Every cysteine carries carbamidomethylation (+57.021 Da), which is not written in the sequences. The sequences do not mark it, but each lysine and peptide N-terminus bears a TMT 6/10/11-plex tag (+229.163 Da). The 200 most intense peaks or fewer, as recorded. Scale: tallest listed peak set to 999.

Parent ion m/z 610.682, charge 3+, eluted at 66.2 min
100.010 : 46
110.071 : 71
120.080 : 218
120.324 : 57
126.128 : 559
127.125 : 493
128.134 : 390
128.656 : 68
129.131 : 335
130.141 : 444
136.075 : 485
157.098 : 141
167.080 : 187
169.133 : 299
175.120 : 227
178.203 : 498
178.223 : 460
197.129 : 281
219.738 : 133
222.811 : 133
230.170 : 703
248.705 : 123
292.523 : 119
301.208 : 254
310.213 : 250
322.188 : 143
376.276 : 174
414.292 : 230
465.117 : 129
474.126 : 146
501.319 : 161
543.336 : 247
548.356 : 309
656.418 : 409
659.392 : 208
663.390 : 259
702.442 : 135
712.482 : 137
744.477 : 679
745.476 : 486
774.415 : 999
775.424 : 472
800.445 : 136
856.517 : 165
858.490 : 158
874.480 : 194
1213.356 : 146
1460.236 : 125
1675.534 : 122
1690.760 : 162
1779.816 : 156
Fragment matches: immonium F = 120.080 | reporter = 126.128 | reporter = 127.125 | reporter = 128.134 | reporter = 129.131 | reporter = 130.141 | y1 = 175.120 | cleaved tag = 230.170 | b1 = 301.208 | int PVL = 310.213 | y2 = 322.188 | b2 = 414.292 | b3 = 501.319 | y4 = 548.356 | b5 = 659.392 | y6 = 744.477 | y6 13C = 745.476 | b6 = 774.415 | b6 13C = 775.424
What it could be:
  ALSTGDPSQPVLLFR | 0.99
Monoisotopic mass: 1829.0250 Da
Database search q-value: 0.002
Protein match: Inosine triphosphate pyrophosphatase (Itpa, Q9D892)
Position in protein: 119-133
Neutral mass: 1829.024 Da
Peptide ends: one end was not made by the enzyme

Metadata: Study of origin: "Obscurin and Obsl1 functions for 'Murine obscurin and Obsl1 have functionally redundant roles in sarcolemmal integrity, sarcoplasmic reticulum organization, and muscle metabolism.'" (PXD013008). The sample was sourced from Mus musculus. Sample conditions: run type: fraction series; material: tibialis anterior muscle. Digestion was done with trypsin. Acquisition details: instrument LTQ Orbitrap Elite, fragmentation HCD.